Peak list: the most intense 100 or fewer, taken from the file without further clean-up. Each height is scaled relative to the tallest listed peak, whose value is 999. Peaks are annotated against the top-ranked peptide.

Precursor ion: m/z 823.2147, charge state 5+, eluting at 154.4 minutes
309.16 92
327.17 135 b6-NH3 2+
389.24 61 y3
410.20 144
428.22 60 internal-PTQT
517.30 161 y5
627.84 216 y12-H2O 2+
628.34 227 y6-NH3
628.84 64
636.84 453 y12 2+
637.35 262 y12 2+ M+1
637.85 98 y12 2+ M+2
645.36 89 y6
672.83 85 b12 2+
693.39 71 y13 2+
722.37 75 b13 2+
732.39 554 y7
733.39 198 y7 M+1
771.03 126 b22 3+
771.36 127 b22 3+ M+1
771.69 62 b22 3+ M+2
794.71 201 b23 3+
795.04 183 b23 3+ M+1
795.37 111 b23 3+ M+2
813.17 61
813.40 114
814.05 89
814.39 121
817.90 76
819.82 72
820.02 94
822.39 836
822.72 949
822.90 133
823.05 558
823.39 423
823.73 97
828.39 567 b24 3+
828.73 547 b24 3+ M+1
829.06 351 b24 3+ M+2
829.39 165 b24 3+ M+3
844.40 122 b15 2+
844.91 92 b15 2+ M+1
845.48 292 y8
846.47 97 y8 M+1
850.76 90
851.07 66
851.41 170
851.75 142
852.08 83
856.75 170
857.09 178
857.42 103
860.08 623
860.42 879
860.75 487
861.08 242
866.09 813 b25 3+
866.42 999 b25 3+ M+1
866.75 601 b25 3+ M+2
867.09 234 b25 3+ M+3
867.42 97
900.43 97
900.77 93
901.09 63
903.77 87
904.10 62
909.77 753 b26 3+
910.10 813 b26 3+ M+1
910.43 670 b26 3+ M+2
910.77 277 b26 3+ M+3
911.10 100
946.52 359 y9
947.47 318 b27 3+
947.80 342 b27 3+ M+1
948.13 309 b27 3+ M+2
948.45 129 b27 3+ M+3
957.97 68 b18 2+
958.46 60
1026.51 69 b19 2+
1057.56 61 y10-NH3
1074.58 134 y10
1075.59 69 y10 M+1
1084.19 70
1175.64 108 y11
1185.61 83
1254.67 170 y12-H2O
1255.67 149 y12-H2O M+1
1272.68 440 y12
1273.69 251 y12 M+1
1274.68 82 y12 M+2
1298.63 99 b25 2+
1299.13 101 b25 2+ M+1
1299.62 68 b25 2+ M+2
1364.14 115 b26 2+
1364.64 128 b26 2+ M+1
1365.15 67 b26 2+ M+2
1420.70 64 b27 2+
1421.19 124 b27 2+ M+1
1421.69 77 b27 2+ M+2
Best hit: EGRVIS(fo)HAISEHVEDAGVHSGDATLMLPTQTISQGAIEK
Chance of being right: 65%
Alternative assignments: n/a
Neutral mass: 4111.037 Da

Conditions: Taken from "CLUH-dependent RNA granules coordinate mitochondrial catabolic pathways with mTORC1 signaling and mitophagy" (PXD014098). Taxon: Mus musculus. Recorded for this sample: material: primary hepatocytes; genotype: liver-specific Cluh knockout. The digesting enzyme was trypsin. For these measurements the instrument was Q Exactive and fragmentation was done by HCD.